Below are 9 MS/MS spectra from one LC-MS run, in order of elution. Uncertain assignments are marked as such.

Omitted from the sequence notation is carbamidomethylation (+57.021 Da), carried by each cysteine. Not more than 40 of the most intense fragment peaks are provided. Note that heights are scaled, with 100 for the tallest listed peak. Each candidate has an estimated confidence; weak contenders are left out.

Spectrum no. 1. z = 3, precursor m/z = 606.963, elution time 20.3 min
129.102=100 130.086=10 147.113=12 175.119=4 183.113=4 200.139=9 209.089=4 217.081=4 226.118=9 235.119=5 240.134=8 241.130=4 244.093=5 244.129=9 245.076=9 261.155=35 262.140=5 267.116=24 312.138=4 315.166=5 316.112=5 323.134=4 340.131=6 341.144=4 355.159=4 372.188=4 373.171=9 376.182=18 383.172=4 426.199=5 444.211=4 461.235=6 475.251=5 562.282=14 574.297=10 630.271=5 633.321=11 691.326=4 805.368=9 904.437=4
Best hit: AKDEADEKDAIASVN[Deamidated]NK, fairly high; alternatively AKDEADEKDAIASVNN[Deamidated]K, very low
Mods: deamidation on N15 | Calculated mass: 1817.8643 Da | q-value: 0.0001 | Neutral mass: 1817.867 Da
Marked peaks (best match): {"y1-H2O": 129.102, "y2": 261.155, "y3": 376.182, "y5": 562.282, "y1": 147.113, "y6": 633.321, "y1-NH3": 130.086, "b2": 200.139, "internal KDE": 373.171, "y2-NH3": 244.129, "y4": 475.251, "b3": 315.166, "b6": 630.271, "internal DEA": 316.112, "b4-H2O": 426.199, "b4": 444.211, "b2-NH3": 183.113, "internal KDE-H2O": 355.159}

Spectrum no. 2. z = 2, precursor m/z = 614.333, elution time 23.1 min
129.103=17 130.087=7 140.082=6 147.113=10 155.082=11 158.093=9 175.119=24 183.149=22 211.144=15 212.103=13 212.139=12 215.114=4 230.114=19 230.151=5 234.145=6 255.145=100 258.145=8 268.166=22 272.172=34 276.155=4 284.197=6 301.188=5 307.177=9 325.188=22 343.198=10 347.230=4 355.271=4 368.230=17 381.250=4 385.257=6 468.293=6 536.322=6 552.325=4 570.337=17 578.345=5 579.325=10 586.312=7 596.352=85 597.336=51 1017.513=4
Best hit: [Delta:H(2)C(2)]-LAANDKEAIEK, very low
Neutral mass: 1226.651 Da
Marked peaks: {"a2": 183.149, "y1-H2O": 129.103, "b2": 211.144, "y1": 147.113, "y2-H2O": 258.145, "y1-NH3": 130.087, "y9": 1017.513, "y2": 276.155}

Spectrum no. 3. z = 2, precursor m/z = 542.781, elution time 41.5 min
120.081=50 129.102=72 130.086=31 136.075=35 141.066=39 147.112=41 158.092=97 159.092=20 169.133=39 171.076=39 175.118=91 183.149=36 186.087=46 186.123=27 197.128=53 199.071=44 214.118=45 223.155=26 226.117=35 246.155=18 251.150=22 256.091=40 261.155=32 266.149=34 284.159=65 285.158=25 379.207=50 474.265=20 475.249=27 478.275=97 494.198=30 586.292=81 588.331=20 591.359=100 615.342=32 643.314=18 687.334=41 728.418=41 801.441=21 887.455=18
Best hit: [Delta:H(2)C(2)]-DGGTHLVGFR, fairly high
Mods: an acetaldehyde adduct on the N-terminus | Calculated mass: 1083.5461 Da | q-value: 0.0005 | Neutral mass: 1083.547 Da
Marked peaks: {"y5": 591.359, "y4": 478.275, "y1-NH3": 158.092, "y1": 175.118, "y3": 379.207, "imm F": 120.081, "b2": 199.071, "y6": 728.418, "b3": 256.091, "a2": 171.076, "b5": 494.198}

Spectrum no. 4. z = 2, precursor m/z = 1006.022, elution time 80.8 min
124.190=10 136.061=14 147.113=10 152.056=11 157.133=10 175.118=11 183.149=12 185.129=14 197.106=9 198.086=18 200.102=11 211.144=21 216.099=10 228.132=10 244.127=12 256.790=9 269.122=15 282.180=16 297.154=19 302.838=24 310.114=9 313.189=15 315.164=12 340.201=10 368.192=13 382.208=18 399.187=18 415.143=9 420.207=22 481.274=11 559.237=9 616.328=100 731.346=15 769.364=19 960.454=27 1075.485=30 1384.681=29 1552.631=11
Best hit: IAQSVGAPLVN[Deamidated]GTADPVSDAK, fairly high
Mods: deamidation on N11 | Calculated mass: 2010.0269 Da | Neutral mass: 2010.029 Da
Marked peaks: {"y6": 616.328, "y11": 1075.485, "y14": 1384.681, "y10": 960.454, "y4": 420.207, "internal PL": 211.144, "internal DPVS": 399.187, "internal QS-H2O": 198.086, "b4-H2O": 382.208, "internal APL": 282.180, "y7": 731.346, "b3": 313.189, "b2": 185.129, "y3-H2O": 315.164, "internal PL-CO": 183.149, "internal SVG": 244.127, "b5-H2O": 481.274, "internal AQ": 200.102, "a2": 157.133, "internal QS": 216.099, "internal VGA": 228.132, "y1": 147.113}

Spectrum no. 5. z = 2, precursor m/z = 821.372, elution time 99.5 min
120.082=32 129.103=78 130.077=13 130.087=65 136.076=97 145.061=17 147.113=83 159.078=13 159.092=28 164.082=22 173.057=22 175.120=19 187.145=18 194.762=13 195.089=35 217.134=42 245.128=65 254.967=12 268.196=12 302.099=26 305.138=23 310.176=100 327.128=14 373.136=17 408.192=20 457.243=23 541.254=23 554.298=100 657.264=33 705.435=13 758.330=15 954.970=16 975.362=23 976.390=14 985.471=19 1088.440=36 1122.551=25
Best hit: N[Deamidated]GEAFHTGCIPFYK, high
Mods: deamidation on N1 | Calculated mass: 1640.7293 Da | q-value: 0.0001 | Neutral mass: 1640.729 Da
Marked peaks: {"y2": 310.176, "y4": 554.298, "imm Y": 136.076, "y1": 147.113, "y1-H2O": 129.103, "internal PF": 245.128, "y1-NH3": 130.087, "internal PF-CO": 217.134, "b10": 1088.440, "b6": 657.264, "imm F": 120.082, "b3": 302.099, "y9": 1122.551, "b9": 975.362, "y3": 457.243, "b2": 173.057, "internal PFY": 408.192, "a2": 145.061, "b4": 373.136, "internal TG": 159.078}

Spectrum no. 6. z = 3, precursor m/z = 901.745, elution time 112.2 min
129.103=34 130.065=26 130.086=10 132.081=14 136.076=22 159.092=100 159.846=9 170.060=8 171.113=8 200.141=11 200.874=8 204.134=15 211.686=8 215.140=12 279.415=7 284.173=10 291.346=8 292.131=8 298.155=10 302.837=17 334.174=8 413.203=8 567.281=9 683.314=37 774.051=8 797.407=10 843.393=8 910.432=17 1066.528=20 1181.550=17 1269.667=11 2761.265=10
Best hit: LGWSQYQSTGNNWDGVNIGN[Ammonia-loss]GSTHK, very low
Neutral mass: 2702.213 Da
Marked peaks: {"imm W": 159.092, "y7": 683.314, "y1-H2O": 129.103, "imm Y": 136.076, "y11": 1066.528, "y12": 1181.550, "y9": 910.432, "y1-NH3": 130.086, "y2": 284.173, "internal QY": 292.131, "b2": 171.113}

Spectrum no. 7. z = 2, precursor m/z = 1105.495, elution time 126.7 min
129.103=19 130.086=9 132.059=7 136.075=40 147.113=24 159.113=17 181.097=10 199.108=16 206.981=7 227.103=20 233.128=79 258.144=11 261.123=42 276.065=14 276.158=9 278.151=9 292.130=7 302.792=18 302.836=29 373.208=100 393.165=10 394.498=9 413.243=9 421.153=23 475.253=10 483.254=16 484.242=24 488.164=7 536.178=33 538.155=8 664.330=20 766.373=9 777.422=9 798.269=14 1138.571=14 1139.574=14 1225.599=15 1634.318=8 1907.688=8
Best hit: SVPYCDFDSPTYIYQPEK as its M+1 isotope, fairly high
Mods: only the fixed ones | Calculated mass: 2207.9721 Da | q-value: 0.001 | Neutral mass: 2208.975 Da (M+1 peak)
Marked peaks: {"y3": 373.208, "internal PY-CO": 233.128, "internal PY": 261.123, "imm Y": 136.075, "internal PYCD": 536.178, "y1": 147.113, "y4-NH3": 484.242, "internal PYC": 421.153, "internal PE": 227.103, "y5": 664.330, "y1-H2O": 129.103, "a2": 159.113, "y4-H2O": 483.254, "internal PT": 199.108, "y10": 1225.599, "internal CD": 276.065, "y9 isotope": 1139.574, "y9": 1138.571, "y2-H2O": 258.144, "internal PT-H2O": 181.097, "internal PTYI": 475.253, "y1-NH3": 130.086, "y6": 777.422, "y2": 276.158, "internal PTYIYQ": 766.373, "internal YQ": 292.130}

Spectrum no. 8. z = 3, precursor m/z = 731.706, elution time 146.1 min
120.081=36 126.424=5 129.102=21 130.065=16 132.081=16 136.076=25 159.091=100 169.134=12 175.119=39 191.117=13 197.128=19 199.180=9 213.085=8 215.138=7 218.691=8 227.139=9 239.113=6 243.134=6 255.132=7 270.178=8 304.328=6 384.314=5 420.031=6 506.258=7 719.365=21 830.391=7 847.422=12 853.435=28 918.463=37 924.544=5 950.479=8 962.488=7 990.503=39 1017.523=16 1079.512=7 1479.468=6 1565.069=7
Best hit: [Delta:H(2)C(2)]-LDVDRVEHWVAQGATVSER, low
Neutral mass: 2192.096 Da
Marked peaks: {"imm W": 159.091, "y1": 175.119, "b8": 990.503, "y9": 918.463, "b7": 853.435, "y7": 719.365, "y10": 1017.523, "y8": 847.422, "a2": 227.139, "y8-NH3": 830.391, "b2": 255.132}

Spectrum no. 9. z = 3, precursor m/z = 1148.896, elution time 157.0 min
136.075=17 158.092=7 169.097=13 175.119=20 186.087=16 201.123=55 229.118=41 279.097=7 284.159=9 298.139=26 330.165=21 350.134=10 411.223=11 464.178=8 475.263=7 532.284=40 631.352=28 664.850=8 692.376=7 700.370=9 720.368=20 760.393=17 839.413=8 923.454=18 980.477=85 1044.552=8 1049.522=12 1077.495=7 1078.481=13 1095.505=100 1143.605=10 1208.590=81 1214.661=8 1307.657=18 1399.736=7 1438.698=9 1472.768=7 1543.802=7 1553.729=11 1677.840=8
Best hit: DLTPAELTAHPVGAVANAYDMVIN[Deamidated]GYEVGGGSVR, high
Mods: deamidation on N24 | Calculated mass: 3443.6667 Da | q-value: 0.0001 | Neutral mass: 3443.666 Da
Marked peaks: {"y11": 1095.505, "y10": 980.477, "y12": 1208.590, "a2": 201.123, "b2": 229.118, "y6": 532.284, "y7": 631.352, "internal PAE": 298.139, "b3": 330.165, "y1": 175.119, "y13": 1307.657, "y9": 923.454, "imm Y": 136.075, "y8": 760.393, "internal AN": 186.087, "internal PA": 169.097, "y11-NH3": 1078.481, "b10": 1049.522, "internal PAEL": 411.223, "y15": 1553.729, "internal AYD": 350.134, "y14": 1438.698, "internal NAYD": 464.178, "y11-H2O": 1077.495, "y5": 475.263, "internal YD": 279.097, "b15": 1472.768, "b16": 1543.802, "y1-NH3": 158.092}

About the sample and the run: Species in the dataset: Candida albicans and Proteus mirabilis HI4320. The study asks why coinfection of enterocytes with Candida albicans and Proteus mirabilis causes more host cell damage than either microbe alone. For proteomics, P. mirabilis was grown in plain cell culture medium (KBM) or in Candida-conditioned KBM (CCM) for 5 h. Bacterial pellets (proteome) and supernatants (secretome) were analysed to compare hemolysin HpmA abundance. Conditions of this sample: strain: HI4320; medium: KBM cell culture medium; treatment: none (unconditioned medium); time: 5 h. The protease used was trypsin. Measured on Q Exactive HF.